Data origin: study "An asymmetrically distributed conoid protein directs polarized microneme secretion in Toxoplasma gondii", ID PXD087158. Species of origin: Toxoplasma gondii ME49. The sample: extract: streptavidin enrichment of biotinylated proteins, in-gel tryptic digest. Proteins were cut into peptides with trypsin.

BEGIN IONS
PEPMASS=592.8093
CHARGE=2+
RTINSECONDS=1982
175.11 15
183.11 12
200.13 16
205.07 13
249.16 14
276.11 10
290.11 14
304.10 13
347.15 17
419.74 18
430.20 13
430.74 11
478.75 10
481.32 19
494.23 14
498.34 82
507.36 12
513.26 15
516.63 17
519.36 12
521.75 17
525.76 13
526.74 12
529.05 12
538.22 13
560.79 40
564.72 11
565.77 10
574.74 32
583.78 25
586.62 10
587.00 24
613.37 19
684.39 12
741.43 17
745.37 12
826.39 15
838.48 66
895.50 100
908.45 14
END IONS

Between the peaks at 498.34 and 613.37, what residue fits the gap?
Taking the difference yields 115.03, in agreement with aspartate (D), residue mass 115.03.

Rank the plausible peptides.
AAM[+15.9949]GPGADPLLR
Estimated confidence: firm
Also possible: none found

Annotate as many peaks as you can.
895.50 y9; 498.34 y4; 838.48 y8; 613.37 y5; 419.74 y8^2; 741.43 y7; 290.11 b3